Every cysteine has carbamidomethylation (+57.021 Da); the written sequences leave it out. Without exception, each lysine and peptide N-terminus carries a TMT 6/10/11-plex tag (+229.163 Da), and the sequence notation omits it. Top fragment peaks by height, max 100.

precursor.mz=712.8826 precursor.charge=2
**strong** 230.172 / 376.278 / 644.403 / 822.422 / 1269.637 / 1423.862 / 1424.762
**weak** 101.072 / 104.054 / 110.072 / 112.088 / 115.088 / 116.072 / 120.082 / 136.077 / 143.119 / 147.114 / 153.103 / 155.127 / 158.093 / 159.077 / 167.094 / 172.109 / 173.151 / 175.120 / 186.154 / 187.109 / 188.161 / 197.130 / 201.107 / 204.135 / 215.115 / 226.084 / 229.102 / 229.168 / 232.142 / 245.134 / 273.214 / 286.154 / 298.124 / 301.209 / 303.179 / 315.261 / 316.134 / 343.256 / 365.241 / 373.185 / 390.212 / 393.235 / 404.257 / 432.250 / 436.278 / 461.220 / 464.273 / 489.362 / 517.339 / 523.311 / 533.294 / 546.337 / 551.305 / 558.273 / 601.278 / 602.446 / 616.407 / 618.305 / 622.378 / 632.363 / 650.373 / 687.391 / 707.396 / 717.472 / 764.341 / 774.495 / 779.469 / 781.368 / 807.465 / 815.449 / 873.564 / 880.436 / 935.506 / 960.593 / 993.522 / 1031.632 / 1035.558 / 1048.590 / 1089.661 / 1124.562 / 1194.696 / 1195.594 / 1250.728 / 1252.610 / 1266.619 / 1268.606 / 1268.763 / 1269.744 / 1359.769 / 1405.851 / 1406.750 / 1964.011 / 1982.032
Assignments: y1 = 175.120, y2 = 232.142, y3 = 303.179, y4 = 390.212, y6 = 618.305, y7 = 781.368, y8 = 880.436, y9 = 993.522, y10 = 1124.562, b1 = 301.209, b2 = 432.250, b4 = 644.403, b5 = 807.465, b7 = 1035.558, y1-NH3 = 158.093, y2-NH3 = 215.115, y3-NH3 = 286.154, y4-NH3 = 373.185, y6-NH3 = 601.278, y7-NH3 = 764.341, a1 = 273.214, a2 = 404.257, a3 = 517.339, a4 = 616.407, a5 = 779.469, parent = 1424.762, internal-PMS-H2O = 298.124, internal-PMS = 316.134, imm. M = 104.054, imm. R-NH3 = 112.088, imm. Y = 136.077, tag ion = 230.172
Peptide candidates: {"AMLVYPMSAGR": 0.99}
Formula: C60[13C]4H106N15[15N]O16S2 | Bond coverage: 9 of 10 | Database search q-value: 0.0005 | Neutral mass: 1423.751 Da | Residues whose order the peaks leave open: P6-M7

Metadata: Sample organism: Cupriavidus necator H16. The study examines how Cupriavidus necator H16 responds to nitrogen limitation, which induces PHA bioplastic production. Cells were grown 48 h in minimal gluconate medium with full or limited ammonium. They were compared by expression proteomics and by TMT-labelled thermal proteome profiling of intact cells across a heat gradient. Conditions of this sample: strain: H16; material: cells. Protein digestion was performed with trypsin. What were the spectra measured on? Q Exactive. Fragment m/z values are singly charged equivalents where a charge could be assigned, and as recorded otherwise.